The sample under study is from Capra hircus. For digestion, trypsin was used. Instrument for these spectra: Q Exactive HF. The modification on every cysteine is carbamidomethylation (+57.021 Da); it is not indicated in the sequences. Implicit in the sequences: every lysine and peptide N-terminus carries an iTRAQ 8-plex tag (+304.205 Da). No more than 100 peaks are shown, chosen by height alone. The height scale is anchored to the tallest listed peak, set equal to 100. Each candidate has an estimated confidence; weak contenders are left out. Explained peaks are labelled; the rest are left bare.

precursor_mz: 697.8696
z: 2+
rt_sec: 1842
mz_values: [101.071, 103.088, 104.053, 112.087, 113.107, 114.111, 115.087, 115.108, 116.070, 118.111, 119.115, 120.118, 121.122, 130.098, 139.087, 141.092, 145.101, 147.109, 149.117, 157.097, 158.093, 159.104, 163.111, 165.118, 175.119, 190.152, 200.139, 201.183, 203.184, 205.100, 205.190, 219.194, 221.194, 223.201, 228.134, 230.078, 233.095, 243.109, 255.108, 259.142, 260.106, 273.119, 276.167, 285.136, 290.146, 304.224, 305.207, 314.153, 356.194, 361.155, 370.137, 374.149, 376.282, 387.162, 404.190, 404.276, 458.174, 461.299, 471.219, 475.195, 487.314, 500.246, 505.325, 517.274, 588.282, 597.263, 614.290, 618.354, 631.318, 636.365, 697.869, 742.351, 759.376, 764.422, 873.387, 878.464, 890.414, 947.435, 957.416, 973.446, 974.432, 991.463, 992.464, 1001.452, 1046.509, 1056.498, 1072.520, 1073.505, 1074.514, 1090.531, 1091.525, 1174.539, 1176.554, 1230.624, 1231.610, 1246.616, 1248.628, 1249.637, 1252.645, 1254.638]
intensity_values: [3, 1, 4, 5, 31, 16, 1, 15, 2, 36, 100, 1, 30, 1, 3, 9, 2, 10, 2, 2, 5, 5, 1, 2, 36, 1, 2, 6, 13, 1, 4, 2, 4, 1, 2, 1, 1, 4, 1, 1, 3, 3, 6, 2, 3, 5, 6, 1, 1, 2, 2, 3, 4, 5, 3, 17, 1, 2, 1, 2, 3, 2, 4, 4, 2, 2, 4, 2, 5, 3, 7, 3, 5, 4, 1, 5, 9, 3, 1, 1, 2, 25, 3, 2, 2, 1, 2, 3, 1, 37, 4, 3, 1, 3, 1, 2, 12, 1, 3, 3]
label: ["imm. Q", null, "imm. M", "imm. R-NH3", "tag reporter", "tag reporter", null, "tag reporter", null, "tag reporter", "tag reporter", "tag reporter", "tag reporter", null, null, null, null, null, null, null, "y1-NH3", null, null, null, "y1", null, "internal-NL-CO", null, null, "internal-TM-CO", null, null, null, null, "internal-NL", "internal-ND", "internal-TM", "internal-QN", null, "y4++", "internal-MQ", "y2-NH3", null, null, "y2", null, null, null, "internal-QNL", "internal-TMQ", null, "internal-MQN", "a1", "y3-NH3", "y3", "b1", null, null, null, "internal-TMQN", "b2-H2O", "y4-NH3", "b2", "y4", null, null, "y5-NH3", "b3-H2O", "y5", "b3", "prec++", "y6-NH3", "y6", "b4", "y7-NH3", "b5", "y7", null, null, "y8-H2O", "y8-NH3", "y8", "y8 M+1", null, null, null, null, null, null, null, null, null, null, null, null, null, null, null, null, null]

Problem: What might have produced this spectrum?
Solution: VTMQNLNDR (prob. 99%)

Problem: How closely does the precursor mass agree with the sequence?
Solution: Theoretical m/z = 697.8718, thus error = -3.2 ppm.

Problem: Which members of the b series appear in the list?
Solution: b1, b2, b3, b4 and b5.

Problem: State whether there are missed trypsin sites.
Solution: None present.

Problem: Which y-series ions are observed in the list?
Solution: y1, y2, y3, y4, y5, y6, y7 and y8.